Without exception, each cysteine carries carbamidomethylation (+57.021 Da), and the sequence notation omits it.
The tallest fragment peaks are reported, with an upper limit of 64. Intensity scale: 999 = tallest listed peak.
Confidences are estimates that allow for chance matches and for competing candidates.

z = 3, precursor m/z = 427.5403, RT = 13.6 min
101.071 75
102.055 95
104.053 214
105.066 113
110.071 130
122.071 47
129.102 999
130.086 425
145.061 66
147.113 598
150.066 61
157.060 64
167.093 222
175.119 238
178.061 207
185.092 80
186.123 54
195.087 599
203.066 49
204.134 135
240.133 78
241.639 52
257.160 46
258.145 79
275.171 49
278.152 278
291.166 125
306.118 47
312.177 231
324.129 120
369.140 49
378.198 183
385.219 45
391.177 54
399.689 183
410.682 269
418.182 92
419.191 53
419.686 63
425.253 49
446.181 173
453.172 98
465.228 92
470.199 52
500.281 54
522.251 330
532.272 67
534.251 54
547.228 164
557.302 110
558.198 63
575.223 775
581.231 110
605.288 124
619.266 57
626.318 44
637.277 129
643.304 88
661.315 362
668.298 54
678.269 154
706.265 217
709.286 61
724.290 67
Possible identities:
  KLGGSGGSN(deam)GSSSGK 99%
Formula: C49H85N17O23
Calculated mass: 1279.6004 Da
Bond coverage: 9 of 14
From protein: RNA-binding protein 15 (RBM15, Q96T37)
Protein positions: 73-87
Taxon: Homo sapiens
Precursor neutral mass: 1279.599 Da
Order not shown by the fragments: K1-G6
Explained peaks:
101.071 75 n/a
102.055 95 n/a
104.053 214 n/a
105.066 113 n/a
110.071 130 n/a
122.071 47 n/a
129.102 999 y1-H2O
130.086 425 y1-NH3
145.061 66 n/a
147.113 598 y1
150.066 61 n/a
157.060 64 n/a
167.093 222 n/a
175.119 238 n/a
178.061 207 n/a
185.092 80 n/a
186.123 54 y2-H2O
195.087 599 n/a
203.066 49 n/a
204.134 135 y2
240.133 78 n/a
241.639 52 b6-H2O^2
257.160 46 n/a
258.145 79 n/a
275.171 49 n/a
278.152 278 n/a
291.166 125 y3
306.118 47 n/a
312.177 231 n/a
324.129 120 n/a
369.140 49 n/a
378.198 183 y4
385.219 45 n/a
391.177 54 n/a
399.689 183 b10-H2O^2
410.682 269 n/a
418.182 92 n/a
419.191 53 n/a
419.686 63 n/a
425.253 49 b5-H2O
446.181 173 n/a
453.172 98 n/a
465.228 92 y5
470.199 52 n/a
500.281 54 b6
522.251 330 y6
532.272 67 n/a
534.251 54 n/a
547.228 164 n/a
557.302 110 b7
558.198 63 n/a
575.223 775 n/a
581.231 110 n/a
605.288 124 n/a
619.266 57 y7-H2O
626.318 44 n/a
637.277 129 y7
643.304 88 n/a
661.315 362 n/a
668.298 54 n/a
678.269 154 n/a
706.265 217 n/a
709.286 61 n/a
724.290 67 n/a

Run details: Species of origin: Homo sapiens. Proteins were proteolysed with trypsin. Fragmentation = HCD.